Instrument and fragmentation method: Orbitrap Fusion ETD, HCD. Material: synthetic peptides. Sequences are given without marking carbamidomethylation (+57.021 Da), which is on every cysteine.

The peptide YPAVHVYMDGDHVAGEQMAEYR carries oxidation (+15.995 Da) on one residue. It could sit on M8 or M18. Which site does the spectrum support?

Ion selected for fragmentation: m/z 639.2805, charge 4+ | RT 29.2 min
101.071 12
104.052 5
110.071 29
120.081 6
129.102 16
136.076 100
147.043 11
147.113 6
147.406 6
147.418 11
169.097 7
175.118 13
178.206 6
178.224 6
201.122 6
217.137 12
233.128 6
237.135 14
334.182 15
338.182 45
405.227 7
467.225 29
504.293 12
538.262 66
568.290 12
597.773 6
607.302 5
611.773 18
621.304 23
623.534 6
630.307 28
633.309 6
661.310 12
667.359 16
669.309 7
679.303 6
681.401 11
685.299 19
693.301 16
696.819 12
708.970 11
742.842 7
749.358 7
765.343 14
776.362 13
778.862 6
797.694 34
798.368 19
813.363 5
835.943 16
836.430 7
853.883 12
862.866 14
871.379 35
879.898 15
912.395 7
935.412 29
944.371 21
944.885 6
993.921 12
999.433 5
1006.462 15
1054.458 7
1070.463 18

The modification resides on M18; written in full, YPAVHVYMDGDHVAGEQM(ox)AEYR. Ion evidence (y5 at 685.299, b16++ at 871.379 and y9 at 1070.463) fits M18, not M8.

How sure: 90%
Ions assigned: 175.118 is y1, 338.182 is y2, 467.225 is y3, 538.262 is y4, 685.299 is y5, 813.363 is y6, 999.433 is y8, 1070.463 is y9, 862.866 is y15++, 944.371 is y16++, 993.921 is y17++, 765.343 is y20+++, 797.694 is y21+++, 568.290 is b5, 667.359 is b6, 334.182 is b6++, 693.301 is b12++, 742.842 is b13++, 871.379 is b16++, 935.412 is b17++, 621.304 is y5-CH4SO, 749.358 is y6-CH4SO, 1006.462 is y9-CH4SO, 912.395 is y16-CH4SO++, 233.128 is a2, 169.097 is int. PA, 237.135 is int. VH, 405.227 is int. PAVH, 504.293 is int. PAVHV, 101.071 is Q immonium, 104.052 is M immonium, 110.071 is H immonium, 136.076 is Y immonium, 944.885 is y16++ isotope